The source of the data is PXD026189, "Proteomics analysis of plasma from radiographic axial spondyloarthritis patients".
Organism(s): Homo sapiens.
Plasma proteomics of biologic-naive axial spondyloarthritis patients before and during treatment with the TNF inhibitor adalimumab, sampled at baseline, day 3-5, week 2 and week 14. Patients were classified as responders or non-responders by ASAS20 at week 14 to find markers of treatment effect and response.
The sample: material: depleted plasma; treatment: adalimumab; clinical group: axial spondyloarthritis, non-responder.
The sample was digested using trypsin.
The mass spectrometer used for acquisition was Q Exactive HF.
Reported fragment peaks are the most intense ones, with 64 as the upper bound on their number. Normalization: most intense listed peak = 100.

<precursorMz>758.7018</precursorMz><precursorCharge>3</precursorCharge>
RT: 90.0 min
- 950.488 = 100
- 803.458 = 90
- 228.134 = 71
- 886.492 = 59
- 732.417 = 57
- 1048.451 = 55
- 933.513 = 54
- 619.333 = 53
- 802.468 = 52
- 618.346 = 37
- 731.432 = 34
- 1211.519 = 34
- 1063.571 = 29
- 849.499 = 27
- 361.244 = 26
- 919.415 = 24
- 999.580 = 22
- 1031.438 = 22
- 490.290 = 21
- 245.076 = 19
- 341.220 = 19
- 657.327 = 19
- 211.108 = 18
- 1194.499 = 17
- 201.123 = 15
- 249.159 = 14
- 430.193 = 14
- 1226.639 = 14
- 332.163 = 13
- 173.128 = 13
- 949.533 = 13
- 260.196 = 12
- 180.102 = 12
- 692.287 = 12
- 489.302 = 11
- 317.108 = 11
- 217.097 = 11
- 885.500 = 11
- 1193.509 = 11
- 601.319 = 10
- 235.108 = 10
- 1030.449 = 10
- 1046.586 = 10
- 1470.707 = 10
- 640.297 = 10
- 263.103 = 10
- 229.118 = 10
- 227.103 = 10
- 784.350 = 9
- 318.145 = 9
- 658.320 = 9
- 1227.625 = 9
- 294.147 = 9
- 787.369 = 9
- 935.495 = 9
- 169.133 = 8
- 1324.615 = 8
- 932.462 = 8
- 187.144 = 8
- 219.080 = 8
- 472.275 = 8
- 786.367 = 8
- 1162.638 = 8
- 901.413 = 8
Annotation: internal-LS-28 (173.13), internal-LS (201.12), b2-17 (211.11), internal-M(ox)A (219.08), b2 (228.13), internal-DF-28 (235.11), internal-DE (245.08), y2 (260.20), internal-DF (263.10), internal-SND (317.11), internal-IM(ox)A (332.16), b3 (341.22), y3 (361.24), internal-LSND (430.19), y4-18 (472.28), y4 (490.29), y5-18 (601.32), y5 (619.33), b6-17 (640.30), b6 (657.33), y6 (732.42), b7-18 (786.37), b7-17 (787.37), y7 (803.46), y8-64 (886.49), b8-18 (901.41), b8 (919.42), y8-18 (932.46), y8 (950.49), y9-64 (999.58), b9-18 (1030.45), b9-17 (1031.44), b9 (1048.45), y9 (1063.57), y10-64 (1162.64), b10-18 (1193.51), b10-17 (1194.50), b10 (1211.52), y10 (1226.64), b11 (1324.62), y12 (1470.71)
Candidate peptides:
1. VQLSNDFDEYIM(ox)AIEQ(deam)TIK (98%)
Modified residues: oxidation on M12 and deamidation on Q16
Formula: C100H156N22O36S
Theoretical neutral mass: 2273.0773 Da
Share of listed intensity explained: 72%